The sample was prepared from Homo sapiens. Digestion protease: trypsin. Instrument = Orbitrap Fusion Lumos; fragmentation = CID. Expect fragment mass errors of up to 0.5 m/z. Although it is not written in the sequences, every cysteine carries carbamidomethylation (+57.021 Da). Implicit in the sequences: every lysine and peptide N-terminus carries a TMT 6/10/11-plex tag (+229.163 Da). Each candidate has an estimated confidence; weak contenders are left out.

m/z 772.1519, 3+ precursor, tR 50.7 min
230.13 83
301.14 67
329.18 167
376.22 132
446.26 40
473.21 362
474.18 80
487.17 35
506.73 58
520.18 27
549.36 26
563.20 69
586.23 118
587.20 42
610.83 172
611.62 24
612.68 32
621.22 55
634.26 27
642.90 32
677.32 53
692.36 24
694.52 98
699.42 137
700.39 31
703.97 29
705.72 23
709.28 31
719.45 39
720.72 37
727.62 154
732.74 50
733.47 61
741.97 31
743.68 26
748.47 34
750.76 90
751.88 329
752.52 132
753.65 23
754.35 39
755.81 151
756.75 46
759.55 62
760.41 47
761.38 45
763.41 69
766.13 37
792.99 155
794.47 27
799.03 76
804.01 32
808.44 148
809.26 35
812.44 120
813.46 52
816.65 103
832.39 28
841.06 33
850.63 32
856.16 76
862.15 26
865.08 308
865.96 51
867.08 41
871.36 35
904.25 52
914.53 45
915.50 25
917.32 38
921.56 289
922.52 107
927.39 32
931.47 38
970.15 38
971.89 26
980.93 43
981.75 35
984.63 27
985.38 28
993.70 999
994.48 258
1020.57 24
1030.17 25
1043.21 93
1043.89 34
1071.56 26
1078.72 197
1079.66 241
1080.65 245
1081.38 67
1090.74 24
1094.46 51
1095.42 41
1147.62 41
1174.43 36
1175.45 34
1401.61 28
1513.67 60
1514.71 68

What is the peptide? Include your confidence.
VPFSQEIKDLILPK (99%)

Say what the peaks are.
301.14 → a1
329.18 → b1
376.22 → y1
473.21 → y2
474.18 → y2 isotope
586.23 → y3
587.20 → y3 isotope
642.90 → y7++
694.52 → b8++
699.42 → y4
700.39 → y4 isotope
751.88 → b9++
794.47 → y5-H2O
808.44 → b10++
812.44 → y5
813.46 → y5 isotope
865.08 → b11++
917.32 → b6
921.56 → b12++
970.15 → b13++
993.70 → y13++

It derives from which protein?
Phosphatidylinositol 4-kinase type 2-alpha (PI4K2A, Q9BTU6), residues 374 to 387.

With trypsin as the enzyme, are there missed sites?
1 missed: after K8.

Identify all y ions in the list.
y1, y2, y3, y4, y5, y7 and y13.

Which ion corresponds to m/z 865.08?
The identity of the m/z 865.08 peak is b11++: the first 11 residues (VPFSQEIKDLI), charge 2+.